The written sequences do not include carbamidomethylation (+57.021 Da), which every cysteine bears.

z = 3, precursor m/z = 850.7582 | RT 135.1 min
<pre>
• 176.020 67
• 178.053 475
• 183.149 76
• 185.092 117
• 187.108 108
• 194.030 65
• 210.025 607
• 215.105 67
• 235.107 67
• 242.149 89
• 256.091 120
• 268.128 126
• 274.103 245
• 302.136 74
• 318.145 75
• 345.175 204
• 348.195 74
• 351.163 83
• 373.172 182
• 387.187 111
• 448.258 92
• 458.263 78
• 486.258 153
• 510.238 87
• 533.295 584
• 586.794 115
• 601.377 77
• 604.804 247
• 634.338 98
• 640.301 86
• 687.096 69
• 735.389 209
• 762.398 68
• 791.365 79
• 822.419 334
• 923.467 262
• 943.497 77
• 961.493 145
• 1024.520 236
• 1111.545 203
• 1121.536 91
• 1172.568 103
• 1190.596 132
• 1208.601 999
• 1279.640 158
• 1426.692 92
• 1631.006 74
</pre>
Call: ASDVLYALGAYFAPSTTSTTPSTTK
Probability correct: 0.99
Calculated mass: 2549.2537 Da; Share of listed intensity explained: 68%; Bond coverage: 14 of 24; Order taken from the database: A1-D3, Y6-A10, P21-K25
Assigned peaks:
- y5, 533.295
- y6, 634.338
- y7, 735.389
- y8, 822.419
- y9, 923.467
- y10, 1024.520
- y11, 1111.545
- y12, 1208.601
- y12++, 604.804
- y13, 1279.640
- y14, 1426.692
- b3, 274.103
- b4, 373.172
- b5, 486.258
- b10, 961.493
- y12-H2O, 1190.596
- b3-H2O, 256.091
- b10-H2O, 943.497
- a4, 345.175
- a5, 458.263
- internal PS, 185.092
- internal DV-CO, 187.108
- internal DV, 215.105
- internal YA, 235.107
- internal ALG, 242.149
- internal SDV, 302.136
- internal LYA, 348.195
- internal PSTT, 387.187

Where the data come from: Organism: Arabidopsis thaliana. The sample: material: flowers, immunoprecipitated. Digestion was done with trypsin. Instrument: Q Exactive.